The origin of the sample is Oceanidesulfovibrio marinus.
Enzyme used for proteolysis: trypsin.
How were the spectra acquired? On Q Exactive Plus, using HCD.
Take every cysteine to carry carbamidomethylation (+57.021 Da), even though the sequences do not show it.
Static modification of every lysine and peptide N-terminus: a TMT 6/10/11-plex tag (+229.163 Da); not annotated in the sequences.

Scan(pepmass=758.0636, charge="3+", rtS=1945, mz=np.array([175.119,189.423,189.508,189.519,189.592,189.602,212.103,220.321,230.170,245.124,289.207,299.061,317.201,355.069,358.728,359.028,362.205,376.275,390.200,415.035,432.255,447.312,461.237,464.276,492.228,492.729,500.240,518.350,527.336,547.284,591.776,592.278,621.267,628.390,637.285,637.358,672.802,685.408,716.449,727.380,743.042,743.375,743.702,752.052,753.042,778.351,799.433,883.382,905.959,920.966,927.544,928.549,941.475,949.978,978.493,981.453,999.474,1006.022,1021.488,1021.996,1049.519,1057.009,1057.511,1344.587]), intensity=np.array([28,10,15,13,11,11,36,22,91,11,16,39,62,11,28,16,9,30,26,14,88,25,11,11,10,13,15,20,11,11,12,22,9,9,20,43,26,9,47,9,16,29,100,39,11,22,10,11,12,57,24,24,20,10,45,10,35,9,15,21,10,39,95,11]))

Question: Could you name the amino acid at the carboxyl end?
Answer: Arginine (R).

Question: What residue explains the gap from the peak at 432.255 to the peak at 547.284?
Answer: gap=115.029; residue=aspartate (D); residue mass=115.027

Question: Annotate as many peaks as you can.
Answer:
| m/z | ion |
|---|---|
| 175.119 | y1 +R |
| 432.255 | y4 +GIS |
| 547.284 | y5 +D |
| 999.474 | y9 |
| 500.240 | y9++ |
| 978.493 | y18++ |
| 317.201 | b1 +S |
| 527.336 | b3 +PI |
| 628.390 | b4 +T |
| 685.408 | b5 +G |
| 637.358 | b10++ |
| 920.966 | b15++ |
| 1006.022 | b17++ +GI |
| 245.124 | y2-NH3 |
| 981.453 | y9-H2O |
| 289.207 | a1 |
| 230.170 | cleaved tag |

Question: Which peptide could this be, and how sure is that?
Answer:
1. SPITGPTSFRPPEEDGISR (prob. 99%)

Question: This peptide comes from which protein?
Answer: Sensory/regulatory protein RpfC (DQK91_09240, A0A6P1ZGW1), residues 247 to 265; it is shared, with other genes numbering 1.

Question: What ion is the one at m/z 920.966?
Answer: The m/z 920.966 peak is b15++, meaning the first 15 residues (SPITGPTSFRPPEED), charge 2+.

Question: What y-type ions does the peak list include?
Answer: y1, y4, y5, y9 and y18.

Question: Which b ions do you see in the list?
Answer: b1, b3, b4, b5, b10, b15 and b17.